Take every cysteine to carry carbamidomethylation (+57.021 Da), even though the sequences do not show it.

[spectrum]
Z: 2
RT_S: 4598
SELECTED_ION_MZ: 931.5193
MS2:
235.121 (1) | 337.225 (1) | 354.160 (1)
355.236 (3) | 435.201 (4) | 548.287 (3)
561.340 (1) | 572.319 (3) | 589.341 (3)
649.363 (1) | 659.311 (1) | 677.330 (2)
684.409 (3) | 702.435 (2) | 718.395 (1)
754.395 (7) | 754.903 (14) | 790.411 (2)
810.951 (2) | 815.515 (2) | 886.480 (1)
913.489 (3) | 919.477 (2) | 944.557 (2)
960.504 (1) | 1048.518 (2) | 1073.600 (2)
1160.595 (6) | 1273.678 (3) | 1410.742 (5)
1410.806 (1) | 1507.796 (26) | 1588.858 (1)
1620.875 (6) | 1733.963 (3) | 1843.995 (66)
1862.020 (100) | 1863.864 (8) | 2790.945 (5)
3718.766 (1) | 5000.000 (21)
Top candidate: QLLPHLLEQLELCQK
Estimated probability: 0.99
Elemental formula: C83H140N22O24S; Mass error: +5.8 ppm; Share of listed intensity explained: 59%; Cleavages seen: 12 of 14; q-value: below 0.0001; Neutral mass: 1861.024 Da; Residues whose order the peaks leave open: C13-K15
Marked peaks:
ion	m/z
y3	435.201
y4	548.287
y5	677.330
y6	790.411
y9	1160.595
y10	1273.678
y11	1410.742
y12	1507.796
y12^2+	754.395
y13	1620.875
y13^2+	810.951
y14	1733.963
b3	355.236
b5	589.341
b6	702.435
b7	815.515
b8	944.557
y5-H2O	659.311
b3-H2O	337.225
b5-NH3	572.319
b6-H2O	684.409
b11-NH3^2+	649.363
b12-NH3	1410.806
precursor	1862.020

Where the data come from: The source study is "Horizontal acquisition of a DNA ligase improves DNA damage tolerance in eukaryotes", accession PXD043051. Origin (species): Adineta vaga. Conditions of this sample: material: whole animal soluble protein extract. The protein sample was treated with trypsin for digestion. Data were collected on timsTOF Pro.